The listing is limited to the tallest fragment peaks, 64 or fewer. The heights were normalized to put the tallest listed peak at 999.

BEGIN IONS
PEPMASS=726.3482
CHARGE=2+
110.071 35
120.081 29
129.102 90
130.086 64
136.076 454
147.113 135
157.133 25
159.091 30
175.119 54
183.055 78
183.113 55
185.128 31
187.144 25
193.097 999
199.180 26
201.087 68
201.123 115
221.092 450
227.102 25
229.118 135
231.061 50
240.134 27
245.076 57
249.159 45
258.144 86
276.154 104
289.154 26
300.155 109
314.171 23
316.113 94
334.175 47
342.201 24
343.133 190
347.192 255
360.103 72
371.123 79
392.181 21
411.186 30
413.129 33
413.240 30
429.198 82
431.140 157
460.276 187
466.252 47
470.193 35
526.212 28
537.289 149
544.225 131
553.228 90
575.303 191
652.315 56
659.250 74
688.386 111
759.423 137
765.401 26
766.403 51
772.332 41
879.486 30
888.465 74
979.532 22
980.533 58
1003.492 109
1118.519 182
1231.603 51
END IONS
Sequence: GYLDDEAIDIAEK
Match probability: 0.99
Mass error: -0.6 ppm | Bond coverage: 11 of 12 | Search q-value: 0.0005 | Stretches of unproven order: G1-Y2
Explained peaks: y1-H2O 129.102, y1-NH3 130.086, Imm-Y 136.076, y1 147.113, AI-CO internal 157.133, AI internal 185.128, a2 193.097, EA internal 201.087, LD-CO internal 201.123, b2 221.092, LD internal 229.118, DD internal 231.061, DE internal 245.076, y2-H2O 258.144, y2 276.154, AID internal 300.155, EAI internal 314.171, DEA internal 316.113, b3 334.175, IDI internal 342.201, y3 347.192, DDE internal 360.103, YLD internal 392.181, AIDI internal 413.240, DEAI internal 429.198, DDEA internal 431.140, y4 460.276, y5 575.303, y6 688.386, y7 759.423, y8 888.465, y9 1003.492, y10 1118.519, y11 1231.603

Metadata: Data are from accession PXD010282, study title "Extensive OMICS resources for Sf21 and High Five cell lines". The study's record names Spodoptera frugiperda and Trichoplusia ni. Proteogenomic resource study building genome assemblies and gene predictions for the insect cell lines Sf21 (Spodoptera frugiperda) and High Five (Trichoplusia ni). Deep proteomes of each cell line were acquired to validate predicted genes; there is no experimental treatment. Conditions of this sample: strain: Sf21; material: cells; extract: tryptic peptides, high pH reversed-phase prefractionated; method: MaxQuant Andromeda peak list, HCD FTMS. Proteins were digested with trypsin. Charge deconvolution was applied to those fragments whose charge was readable.